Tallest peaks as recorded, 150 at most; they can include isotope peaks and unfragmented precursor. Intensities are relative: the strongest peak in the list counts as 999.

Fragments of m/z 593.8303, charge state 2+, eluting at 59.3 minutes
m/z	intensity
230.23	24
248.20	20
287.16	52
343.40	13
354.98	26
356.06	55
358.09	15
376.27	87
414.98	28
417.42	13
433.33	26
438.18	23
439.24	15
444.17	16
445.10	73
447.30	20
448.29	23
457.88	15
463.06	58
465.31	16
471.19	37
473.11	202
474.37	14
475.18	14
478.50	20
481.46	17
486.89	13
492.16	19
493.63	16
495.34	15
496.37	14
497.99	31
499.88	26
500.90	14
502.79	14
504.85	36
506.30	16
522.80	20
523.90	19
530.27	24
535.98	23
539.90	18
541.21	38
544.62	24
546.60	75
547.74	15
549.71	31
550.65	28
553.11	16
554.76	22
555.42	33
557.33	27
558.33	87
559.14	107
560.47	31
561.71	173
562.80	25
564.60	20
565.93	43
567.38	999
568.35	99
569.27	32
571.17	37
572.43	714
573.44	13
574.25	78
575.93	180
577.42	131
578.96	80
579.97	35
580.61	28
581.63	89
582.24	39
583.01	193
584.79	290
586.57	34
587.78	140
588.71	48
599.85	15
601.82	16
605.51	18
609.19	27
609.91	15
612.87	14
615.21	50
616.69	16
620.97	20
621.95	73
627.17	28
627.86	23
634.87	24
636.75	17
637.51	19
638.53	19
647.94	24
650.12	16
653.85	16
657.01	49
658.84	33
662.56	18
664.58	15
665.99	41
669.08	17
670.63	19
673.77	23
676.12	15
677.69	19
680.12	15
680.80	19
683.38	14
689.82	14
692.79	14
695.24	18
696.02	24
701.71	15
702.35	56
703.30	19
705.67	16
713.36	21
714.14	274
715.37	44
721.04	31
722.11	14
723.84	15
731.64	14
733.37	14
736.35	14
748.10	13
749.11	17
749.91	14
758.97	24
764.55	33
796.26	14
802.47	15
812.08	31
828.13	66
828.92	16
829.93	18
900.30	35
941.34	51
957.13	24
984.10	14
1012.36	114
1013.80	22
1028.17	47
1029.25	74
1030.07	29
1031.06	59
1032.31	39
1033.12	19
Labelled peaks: y8 900.30 | b1 +[TMT6plex]-G 287.16 | b7 941.34 | b8 +A 1012.36 | a2 445.10 | b2 or y4 473.11 | y7 or b5 714.14 | precursor-H2O++ 584.79
Top hit: [TMT6plex]-GWPSGNLAR
Assignment confidence: high
Could also be: n/a
Modified residues: a TMT 6/10/11-plex tag on the N-terminus; Chemical formula: C50[13C]4H84N15[15N]O14; Monoisotopic mass: 1185.6457 Da; Share of listed intensity explained: 15%; From protein: Nuclear receptor coactivator 3 (Ncoa3, O09000); Residues: 1338-1346; Protein's organism: Mus musculus; Precursor neutral mass: 1185.646 Da; Order not shown by the fragments: W2-L7

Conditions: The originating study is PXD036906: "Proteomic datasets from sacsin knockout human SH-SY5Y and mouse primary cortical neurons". Species sampled: Mus musculus. Protein cleavage by trypsin. Fragmentation was done with CID. Fragments were measured at unit resolution, so match them within 0.5 m/z.